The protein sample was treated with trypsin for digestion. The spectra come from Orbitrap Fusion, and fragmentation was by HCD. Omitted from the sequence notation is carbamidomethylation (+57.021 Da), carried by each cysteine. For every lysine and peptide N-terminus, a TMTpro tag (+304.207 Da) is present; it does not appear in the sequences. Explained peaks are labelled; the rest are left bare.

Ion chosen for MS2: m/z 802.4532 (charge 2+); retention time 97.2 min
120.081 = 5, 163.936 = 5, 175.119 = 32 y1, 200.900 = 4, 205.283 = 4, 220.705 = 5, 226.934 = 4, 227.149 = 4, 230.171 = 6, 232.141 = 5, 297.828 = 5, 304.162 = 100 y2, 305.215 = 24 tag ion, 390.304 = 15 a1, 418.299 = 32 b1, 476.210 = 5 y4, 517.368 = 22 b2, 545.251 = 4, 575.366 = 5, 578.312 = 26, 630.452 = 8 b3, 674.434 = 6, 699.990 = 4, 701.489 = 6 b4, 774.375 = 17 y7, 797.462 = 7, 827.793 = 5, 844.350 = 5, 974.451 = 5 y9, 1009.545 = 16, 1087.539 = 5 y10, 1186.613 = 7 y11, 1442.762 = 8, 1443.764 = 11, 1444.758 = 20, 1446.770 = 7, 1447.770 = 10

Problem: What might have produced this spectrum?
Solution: LVIAEAQVGDER
ID confidence: confident, 99%

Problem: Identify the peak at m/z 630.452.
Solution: m/z 630.452 is labelled b3, which refers to the first 3 residues (LVI), charge 1+.

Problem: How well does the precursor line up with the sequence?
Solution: m/z calculated: 802.4524. Resulting error: +1.0 ppm.

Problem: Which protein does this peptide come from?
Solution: Basal cell adhesion molecule (Bcam, Q9ESS6), residues 104 to 115.